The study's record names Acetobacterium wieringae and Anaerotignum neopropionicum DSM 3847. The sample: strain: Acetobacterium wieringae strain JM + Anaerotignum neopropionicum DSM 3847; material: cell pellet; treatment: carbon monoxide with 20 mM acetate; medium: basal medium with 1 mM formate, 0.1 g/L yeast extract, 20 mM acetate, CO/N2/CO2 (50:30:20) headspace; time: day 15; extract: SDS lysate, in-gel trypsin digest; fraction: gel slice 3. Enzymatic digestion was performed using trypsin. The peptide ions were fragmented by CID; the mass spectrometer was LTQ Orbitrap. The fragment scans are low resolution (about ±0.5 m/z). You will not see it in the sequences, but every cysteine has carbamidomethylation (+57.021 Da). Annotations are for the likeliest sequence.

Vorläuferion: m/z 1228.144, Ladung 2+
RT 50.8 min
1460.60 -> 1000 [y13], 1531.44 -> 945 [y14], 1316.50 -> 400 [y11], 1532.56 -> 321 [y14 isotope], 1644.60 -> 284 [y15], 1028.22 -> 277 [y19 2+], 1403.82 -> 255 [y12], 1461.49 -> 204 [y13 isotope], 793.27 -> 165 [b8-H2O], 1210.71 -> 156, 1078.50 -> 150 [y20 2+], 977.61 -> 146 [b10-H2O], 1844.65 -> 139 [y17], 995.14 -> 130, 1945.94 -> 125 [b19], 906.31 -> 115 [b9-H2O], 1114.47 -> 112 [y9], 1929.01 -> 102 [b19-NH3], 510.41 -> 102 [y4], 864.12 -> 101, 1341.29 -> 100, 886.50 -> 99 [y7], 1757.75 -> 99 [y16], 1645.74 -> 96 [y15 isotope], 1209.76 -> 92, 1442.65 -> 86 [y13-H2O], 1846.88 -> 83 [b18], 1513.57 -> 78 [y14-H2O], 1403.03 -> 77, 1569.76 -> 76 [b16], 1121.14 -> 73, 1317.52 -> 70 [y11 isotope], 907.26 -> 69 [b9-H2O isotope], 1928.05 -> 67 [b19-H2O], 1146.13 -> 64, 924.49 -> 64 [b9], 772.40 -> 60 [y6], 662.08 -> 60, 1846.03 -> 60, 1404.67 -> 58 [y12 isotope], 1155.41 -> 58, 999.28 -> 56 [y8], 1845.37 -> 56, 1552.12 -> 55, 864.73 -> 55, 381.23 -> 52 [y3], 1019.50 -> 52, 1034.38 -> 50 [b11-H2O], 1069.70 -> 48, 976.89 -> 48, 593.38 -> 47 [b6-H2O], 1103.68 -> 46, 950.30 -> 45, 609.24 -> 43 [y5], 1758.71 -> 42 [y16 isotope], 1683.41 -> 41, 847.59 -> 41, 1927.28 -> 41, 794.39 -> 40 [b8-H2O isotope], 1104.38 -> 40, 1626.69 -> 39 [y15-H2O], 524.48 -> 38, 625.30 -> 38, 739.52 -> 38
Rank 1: ISVTPISLIAGSSDDLNYVEYAK (almost certain)
Molecular formula: C110H175N25O38
Calculated mass: 2454.2530 Da
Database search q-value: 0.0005